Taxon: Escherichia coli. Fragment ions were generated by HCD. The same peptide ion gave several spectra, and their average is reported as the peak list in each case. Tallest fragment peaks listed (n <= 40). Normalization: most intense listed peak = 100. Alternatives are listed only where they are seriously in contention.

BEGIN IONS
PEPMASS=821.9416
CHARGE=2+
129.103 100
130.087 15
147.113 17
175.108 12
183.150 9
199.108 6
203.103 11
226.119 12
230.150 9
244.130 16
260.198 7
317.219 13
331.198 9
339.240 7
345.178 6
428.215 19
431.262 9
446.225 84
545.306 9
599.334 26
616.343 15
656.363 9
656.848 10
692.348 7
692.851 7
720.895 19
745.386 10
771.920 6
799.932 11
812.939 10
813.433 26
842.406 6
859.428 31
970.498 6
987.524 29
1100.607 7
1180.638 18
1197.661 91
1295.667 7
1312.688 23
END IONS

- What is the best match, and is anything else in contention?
  TTKDPIKNEANNGLK, high, 99%

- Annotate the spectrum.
  y1-H2O 129.103; y11 1197.661; b4 446.225; y8 859.428; y9 987.524; precursor-NH3++ 813.433; y11++ 599.334; y12 1312.688; y13++ 720.895; b4-H2O 428.215; y11-NH3 1180.638; y1 147.113; int(KD) 244.130; y1-NH3 130.087; y6 616.343; y3 317.219; a2 175.108; b2 203.103; y7 745.386; precursor-H2O++ 812.939; y12++ 656.848; b3 331.198; b6 656.363; y5 545.306; int(TK) 230.150; y4 431.262; y12-NH3 1295.667; y10 1100.607; y2 260.198; b13++ isotope 692.851; int(PIK) 339.240; b13++ 692.348; int(TKD) 345.178; y9-NH3 970.498; y8-NH3 842.406

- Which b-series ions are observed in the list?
  b2, b3, b4, b6 and b13.